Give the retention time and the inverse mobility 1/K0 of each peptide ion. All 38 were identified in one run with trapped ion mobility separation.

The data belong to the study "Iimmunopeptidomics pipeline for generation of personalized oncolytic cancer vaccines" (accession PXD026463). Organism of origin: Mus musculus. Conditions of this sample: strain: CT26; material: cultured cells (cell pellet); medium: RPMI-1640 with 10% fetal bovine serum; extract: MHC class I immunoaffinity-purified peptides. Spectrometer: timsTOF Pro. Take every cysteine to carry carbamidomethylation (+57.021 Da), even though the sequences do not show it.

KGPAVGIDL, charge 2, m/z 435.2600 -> 1/K0 0.790, RT 19.5 min
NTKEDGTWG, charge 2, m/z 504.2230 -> 1/K0 0.821, RT 5.9 min
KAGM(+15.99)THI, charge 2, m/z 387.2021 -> 1/K0 0.779, RT 3.4 min
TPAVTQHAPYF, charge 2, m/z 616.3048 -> 1/K0 0.959, RT 17.5 min
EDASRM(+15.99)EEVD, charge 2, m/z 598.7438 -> 1/K0 0.889, RT 8.9 min
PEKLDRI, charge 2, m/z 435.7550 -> 1/K0 0.816, RT 11.0 min
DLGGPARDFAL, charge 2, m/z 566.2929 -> 1/K0 0.902, RT 23.2 min
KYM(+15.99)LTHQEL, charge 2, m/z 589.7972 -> 1/K0 0.933, RT 11.6 min
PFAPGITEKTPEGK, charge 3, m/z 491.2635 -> 1/K0 0.859, RT 15.7 min
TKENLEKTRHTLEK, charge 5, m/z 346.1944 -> 1/K0 0.702, RT 2.0 min
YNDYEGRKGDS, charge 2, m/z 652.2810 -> 1/K0 0.956, RT 9.5 min
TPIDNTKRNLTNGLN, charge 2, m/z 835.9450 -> 1/K0 1.113, RT 14.2 min
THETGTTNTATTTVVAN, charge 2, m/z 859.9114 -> 1/K0 1.122, RT 11.3 min
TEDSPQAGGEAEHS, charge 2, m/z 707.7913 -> 1/K0 0.970, RT 8.5 min
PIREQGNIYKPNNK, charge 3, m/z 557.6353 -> 1/K0 0.891, RT 11.1 min
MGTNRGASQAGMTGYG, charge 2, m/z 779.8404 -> 1/K0 1.050, RT 11.9 min
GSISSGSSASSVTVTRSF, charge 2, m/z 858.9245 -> 1/K0 1.120, RT 16.6 min
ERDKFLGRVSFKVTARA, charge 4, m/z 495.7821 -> 1/K0 0.822, RT 16.0 min
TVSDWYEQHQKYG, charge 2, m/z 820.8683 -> 1/K0 1.092, RT 14.5 min
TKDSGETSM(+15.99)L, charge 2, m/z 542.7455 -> 1/K0 0.871, RT 8.7 min
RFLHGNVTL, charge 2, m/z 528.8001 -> 1/K0 0.896, RT 16.0 min
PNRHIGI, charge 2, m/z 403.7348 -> 1/K0 0.783, RT 4.4 min
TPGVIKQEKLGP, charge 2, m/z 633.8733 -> 1/K0 0.998, RT 13.0 min
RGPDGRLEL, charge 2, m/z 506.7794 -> 1/K0 0.885, RT 12.6 min
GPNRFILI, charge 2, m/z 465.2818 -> 1/K0 0.856, RT 23.1 min
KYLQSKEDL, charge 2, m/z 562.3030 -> 1/K0 0.924, RT 10.1 min
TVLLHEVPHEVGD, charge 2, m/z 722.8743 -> 1/K0 1.053, RT 16.5 min
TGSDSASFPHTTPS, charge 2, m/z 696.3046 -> 1/K0 0.972, RT 13.1 min
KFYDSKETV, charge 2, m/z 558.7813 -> 1/K0 0.899, RT 10.9 min
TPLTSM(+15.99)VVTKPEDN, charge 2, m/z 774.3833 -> 1/K0 1.043, RT 14.8 min
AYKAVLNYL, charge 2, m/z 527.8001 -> 1/K0 0.883, RT 21.4 min
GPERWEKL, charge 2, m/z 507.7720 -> 1/K0 0.875, RT 13.7 min
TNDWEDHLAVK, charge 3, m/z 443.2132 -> 1/K0 0.767, RT 15.7 min
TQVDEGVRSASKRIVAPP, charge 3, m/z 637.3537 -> 1/K0 0.923, RT 14.5 min
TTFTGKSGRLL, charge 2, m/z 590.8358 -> 1/K0 0.979, RT 13.1 min
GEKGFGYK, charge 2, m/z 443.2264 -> 1/K0 0.815, RT 3.8 min
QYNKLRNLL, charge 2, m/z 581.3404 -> 1/K0 0.957, RT 16.4 min
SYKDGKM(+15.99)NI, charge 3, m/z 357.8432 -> 1/K0 0.701, RT 2.0 min